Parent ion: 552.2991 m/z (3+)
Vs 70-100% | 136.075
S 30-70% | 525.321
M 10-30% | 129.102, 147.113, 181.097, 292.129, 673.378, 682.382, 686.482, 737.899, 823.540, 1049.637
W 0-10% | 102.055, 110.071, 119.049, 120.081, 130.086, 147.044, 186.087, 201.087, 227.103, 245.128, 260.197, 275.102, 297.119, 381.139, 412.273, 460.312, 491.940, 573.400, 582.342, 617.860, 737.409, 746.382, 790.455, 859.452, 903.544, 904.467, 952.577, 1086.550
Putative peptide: YQEANPEHLISLLK
How sure: secure
Modified residues: none
Monoisotopic mass: 1653.8726 Da
Explained intensity: 82%
Backbone bonds with an ion: 11 of 13
Species: Akkermansia muciniphila
Ion assignments:
- 102.055: E immonium
- 110.071: H immonium
- 129.102: y_1-H2O
- 130.086: y_1-NH3
- 136.075: Y immonium
- 147.113: y_1
- 186.087: int AN
- 201.087: int EA
- 227.103: int PE
- 260.197: y_2
- 275.102: b_2-NH3
- 292.129: b_2
- 412.273: y_7²⁺
- 460.312: y_4
- 525.321: y_9²⁺
- 573.400: y_5
- 582.342: y_10²⁺
- 617.860: y_11²⁺
- 673.378: y_12-H2O²⁺
- 682.382: y_12²⁺
- 686.482: y_6
- 737.409: y_13-H2O²⁺
- 737.899: y_13-NH3²⁺
- 746.382: b_13-NH3²⁺
- 823.540: y_7
- 952.577: y_8
- 1049.637: y_9

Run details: The material is from Akkermansia muciniphila ATCC BAA-835. The sample: strain: MucT (ATCC BAA-835); material: cells; medium: basal medium; treatment: vehicle control; time: 21 h. The digestion used trypsin. Acquired on Orbitrap Exploris 480 with HCD.